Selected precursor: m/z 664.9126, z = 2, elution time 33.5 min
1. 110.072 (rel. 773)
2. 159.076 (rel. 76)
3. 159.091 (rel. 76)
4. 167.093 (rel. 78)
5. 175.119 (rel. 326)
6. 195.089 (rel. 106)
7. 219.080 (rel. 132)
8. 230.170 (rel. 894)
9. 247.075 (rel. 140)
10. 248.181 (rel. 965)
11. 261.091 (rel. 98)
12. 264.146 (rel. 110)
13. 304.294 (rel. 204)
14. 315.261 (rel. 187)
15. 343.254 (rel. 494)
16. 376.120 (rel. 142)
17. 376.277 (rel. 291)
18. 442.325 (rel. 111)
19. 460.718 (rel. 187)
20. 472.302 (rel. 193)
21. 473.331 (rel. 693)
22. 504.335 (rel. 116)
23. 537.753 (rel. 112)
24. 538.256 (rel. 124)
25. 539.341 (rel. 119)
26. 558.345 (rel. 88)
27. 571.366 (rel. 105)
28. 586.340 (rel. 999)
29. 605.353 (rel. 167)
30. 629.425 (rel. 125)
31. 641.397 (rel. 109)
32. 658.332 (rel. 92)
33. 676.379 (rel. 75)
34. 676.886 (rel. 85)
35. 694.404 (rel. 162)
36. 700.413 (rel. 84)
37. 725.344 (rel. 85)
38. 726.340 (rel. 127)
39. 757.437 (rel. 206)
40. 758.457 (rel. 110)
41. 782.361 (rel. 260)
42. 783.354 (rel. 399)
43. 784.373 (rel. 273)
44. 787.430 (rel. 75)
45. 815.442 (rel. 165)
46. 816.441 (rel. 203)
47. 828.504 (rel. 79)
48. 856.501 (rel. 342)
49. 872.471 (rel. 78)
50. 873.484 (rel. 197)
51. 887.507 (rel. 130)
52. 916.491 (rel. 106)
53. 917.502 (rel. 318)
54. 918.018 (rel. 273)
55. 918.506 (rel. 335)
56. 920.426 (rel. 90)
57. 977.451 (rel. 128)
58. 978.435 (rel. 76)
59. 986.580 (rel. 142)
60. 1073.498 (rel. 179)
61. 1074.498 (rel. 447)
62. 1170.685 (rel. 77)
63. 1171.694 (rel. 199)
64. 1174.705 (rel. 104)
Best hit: [TMT6plex]-LVEEGVPK[TMT6plex]
Chance of being right: 0.99
Modifications: a TMT 6/10/11-plex tag on the N-terminus and a TMT 6/10/11-plex tag on K8 | Elemental formula: C55[13C]8H107N11[15N]2O17 | Share of listed intensity explained: 28% | Backbone bonds with an ion: 7 of 7 | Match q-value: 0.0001 | Source protein: Acetyl-coenzyme A transporter 1 (Slc33a1, Q6AYY8) | Protein positions: 336-343 | Protein's organism: Rattus norvegicus | Measured neutral mass: 1327.811 Da | Order not shown by the fragments: none
Peak annotations: 230.17 [tag ion] | 315.26 [a(1)+] | 343.25 [b(1)+] | 376.28 [y(1)+] | 442.33 [b(2)+] | 473.33 [y(2)+] | 571.37 [b(3)+] | 629.43 [y(4)+] | 700.41 [b(4)+] | 757.44 [b(5)+] | 758.46 [y(5)+] | 828.50 [a(6)+] | 856.50 [b(6)+] | 887.51 [y(6)+] | 986.58 [y(7)+]

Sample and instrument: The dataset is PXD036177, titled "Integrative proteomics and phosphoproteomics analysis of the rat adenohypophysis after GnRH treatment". The analysed material came from Rattus norvegicus. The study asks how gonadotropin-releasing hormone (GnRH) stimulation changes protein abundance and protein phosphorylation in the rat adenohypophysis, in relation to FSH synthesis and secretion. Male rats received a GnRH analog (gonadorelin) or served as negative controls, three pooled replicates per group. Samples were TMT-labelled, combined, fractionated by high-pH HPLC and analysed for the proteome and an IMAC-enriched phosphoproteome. Conditions of this sample: material: adenohypophysis; multiplexed conditions: negative control and GnRH (gonadorelin) treated. Digestion of the proteins employed trypsin. MS/MS on Q Exactive HF, fragmentation by HCD.